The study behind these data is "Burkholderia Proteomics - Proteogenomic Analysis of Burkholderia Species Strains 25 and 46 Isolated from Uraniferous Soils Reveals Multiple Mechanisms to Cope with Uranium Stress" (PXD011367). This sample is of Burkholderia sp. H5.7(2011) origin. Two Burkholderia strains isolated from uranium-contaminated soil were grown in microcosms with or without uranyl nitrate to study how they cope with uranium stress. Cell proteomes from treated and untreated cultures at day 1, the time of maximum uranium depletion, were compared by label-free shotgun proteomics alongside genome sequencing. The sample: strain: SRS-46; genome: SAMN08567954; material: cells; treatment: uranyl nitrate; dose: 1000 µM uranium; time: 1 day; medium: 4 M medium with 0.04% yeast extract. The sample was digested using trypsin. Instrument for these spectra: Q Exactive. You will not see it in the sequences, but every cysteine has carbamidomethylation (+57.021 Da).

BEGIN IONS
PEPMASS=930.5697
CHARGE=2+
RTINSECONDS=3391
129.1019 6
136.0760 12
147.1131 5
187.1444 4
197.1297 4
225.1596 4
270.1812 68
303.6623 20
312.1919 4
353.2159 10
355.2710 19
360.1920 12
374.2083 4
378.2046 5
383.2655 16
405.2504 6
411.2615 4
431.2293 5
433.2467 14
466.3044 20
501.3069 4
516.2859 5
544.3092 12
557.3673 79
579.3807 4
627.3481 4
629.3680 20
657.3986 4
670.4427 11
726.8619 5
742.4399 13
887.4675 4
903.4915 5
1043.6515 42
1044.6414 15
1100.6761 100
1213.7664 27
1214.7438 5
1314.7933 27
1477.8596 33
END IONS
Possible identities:
* LGVIYTIGPYLLPTLVK - high, 99%
Modified residues: none; Formula: C92H150N18O22; Theoretical neutral mass: 1859.1172 Da; Backbone bonds with an ion: 9 of 16; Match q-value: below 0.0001; Observed mass: 1859.125 Da
Peak labels: 1100.68 -> y10, 557.37 -> y5, 270.18 -> b3, 1043.65 -> y9, 1477.86 -> y13, 1213.77 -> y11, 1314.79 -> y12, 629.37 -> b6-H2O, 355.27 -> a4, 383.27 -> b4, 433.25 -> internal GVIY, 742.44 -> b7-H2O, 136.08 -> Imm-Y, 360.19 -> internal IYT-H2O, 670.44 -> y6, 129.10 -> y1-H2O, 378.20 -> internal IYT, 147.11 -> y1, 431.23 -> internal IGPY, 411.26 -> internal PTLV, 312.19 -> internal LPT, 374.21 -> internal PYL